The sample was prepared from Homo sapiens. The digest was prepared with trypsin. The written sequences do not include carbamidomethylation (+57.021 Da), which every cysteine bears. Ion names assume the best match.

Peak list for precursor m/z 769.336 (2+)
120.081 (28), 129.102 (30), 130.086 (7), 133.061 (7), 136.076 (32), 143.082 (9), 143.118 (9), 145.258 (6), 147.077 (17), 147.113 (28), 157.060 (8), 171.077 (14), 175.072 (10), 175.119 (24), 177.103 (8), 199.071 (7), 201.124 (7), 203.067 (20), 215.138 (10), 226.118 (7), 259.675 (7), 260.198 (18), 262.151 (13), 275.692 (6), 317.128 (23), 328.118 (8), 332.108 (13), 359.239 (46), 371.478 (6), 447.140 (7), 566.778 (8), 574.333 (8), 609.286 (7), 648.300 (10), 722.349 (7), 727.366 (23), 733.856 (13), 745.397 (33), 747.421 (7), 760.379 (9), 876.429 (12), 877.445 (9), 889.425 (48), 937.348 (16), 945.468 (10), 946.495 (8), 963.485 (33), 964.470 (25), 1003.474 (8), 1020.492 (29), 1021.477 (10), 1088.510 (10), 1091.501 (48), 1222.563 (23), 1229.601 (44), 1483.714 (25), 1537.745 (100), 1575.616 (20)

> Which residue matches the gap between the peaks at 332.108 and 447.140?
The gap comes to 115.032. The residue that fits is aspartate (D), residue mass 115.027.

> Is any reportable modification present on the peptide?
Yes, the peptide bears deamidation on N2.

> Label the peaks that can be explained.
y1-H2O 129.102
y1-NH3 130.086
y1 147.113
a2 175.072
b2 203.067
y2 260.198
b3 332.108
b4 447.140
y4 574.333
y6 745.397
y7 876.429
y8-H2O 945.468
y8 963.485

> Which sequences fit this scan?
{"SN(+0.98)EDQSMGNWQIK": "almost certain, 98%"}